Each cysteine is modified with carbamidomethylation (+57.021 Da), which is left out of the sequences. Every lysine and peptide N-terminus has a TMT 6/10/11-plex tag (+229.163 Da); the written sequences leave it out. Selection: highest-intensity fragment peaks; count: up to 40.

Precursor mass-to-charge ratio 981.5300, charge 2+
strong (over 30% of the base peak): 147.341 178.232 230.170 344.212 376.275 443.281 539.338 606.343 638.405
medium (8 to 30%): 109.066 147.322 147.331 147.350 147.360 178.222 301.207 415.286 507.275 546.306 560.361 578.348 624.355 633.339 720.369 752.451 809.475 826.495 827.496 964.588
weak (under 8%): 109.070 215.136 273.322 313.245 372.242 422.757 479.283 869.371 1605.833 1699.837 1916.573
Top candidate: AASSSSPGSPVASSPSK
Conf.: fairly high, 90%
Alternative assignments: none
Elemental formula: C77[13C]8H142N20[15N]2O30
Calculated monoisotopic mass: 1961.0471 Da
Matched intensity: 28%
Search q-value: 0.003
Species: Rattus norvegicus
Precursor neutral mass: 1961.045 Da
Peak labels:
- 376.28: y1
- 560.36: y3
- 301.21: b1
- 372.24: b2
- 546.31: b4
- 633.34: b5
- 720.37: b6
- 230.17: cleaved tag

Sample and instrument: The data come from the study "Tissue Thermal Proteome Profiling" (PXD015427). The sample under study is from Rattus norvegicus. Thermal proteome profiling is applied to tissues from animals dosed with the histone deacetylase inhibitor panobinostat, and to whole blood, to map proteome-wide thermal stability and organ-specific target and off-target engagement. Samples heated across a temperature range are multiplexed with TMT10 labels, so each run holds several temperature points. The proteins underwent trypsin digestion. The peptide ions were fragmented by HCD; the mass spectrometer was Q Exactive.